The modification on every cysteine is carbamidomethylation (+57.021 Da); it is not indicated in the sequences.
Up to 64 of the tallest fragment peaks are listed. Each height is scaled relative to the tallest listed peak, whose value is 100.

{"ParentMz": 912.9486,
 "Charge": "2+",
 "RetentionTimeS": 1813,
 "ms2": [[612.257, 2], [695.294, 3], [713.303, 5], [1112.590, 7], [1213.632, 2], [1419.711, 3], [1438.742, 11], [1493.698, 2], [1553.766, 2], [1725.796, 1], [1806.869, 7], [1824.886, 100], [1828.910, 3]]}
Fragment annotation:
- 1112.590: y9+
- 1213.632: y10+ +T
- 1438.742: y12+ +PQ
- 1553.766: y13+ +D
- 612.257: b6+
- 713.303: b7+ +T
- 695.294: b7-H2O+
- 1824.886: prec+
Leading candidate: VGDDPQTPLDQELIER (0.90)
Elemental formula: C77H125N21O30; Precursor mass error: -4.1 ppm; Backbone bonds with an ion: 4 of 15; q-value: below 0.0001; From protein: Uncharacterized protein (PDIGIT_LOCUS13577, A0A9W4XW71); Protein positions: 14-29; Taxon: Periconia digitata; Stretches of unproven order: V1-D3, P5-Q6, P8-R16

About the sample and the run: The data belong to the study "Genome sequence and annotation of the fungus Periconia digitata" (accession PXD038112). Taxon: Periconia digitata. Recorded for this sample: strain: Y3 (CNCM I-4278); material: mycelium. Digestion of the proteins employed trypsin. The mass spectrometer was timsTOF Pro.